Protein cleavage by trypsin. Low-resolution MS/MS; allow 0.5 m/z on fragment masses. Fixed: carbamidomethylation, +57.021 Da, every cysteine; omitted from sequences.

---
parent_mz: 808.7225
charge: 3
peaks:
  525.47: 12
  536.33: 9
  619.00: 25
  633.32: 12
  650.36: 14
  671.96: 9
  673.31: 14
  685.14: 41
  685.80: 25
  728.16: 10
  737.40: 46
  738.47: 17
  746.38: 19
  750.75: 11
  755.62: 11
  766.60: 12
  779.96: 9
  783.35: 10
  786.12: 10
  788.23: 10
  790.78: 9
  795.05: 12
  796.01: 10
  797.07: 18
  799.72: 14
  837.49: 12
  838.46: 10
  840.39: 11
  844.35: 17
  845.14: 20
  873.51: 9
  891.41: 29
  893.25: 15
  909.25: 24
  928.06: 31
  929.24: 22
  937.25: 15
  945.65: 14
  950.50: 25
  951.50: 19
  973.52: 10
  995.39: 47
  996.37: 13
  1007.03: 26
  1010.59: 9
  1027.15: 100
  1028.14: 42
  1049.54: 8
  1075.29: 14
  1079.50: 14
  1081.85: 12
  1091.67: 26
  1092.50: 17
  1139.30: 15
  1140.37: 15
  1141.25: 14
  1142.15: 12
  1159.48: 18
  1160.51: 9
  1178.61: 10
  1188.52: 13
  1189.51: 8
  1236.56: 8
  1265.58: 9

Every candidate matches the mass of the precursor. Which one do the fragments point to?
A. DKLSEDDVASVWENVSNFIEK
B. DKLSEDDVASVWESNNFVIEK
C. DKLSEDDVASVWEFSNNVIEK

A.

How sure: high, 99%
Marked peaks: 536.33 is y4+; 633.32 is y10++ or y5-NH3+; 650.36 is y5+; 673.31 is b12++; 737.40 is y6+; 738.47 is y6+ iso1; 795.05 is b14++; 844.35 is b15++; 950.50 is y8+; 951.50 is y8+ iso1; 973.52 is b9+; 1075.29 is b19++; 1079.50 is y9+; 1159.48 is b11+; 1160.51 is b11+ iso1; 1265.58 is y10+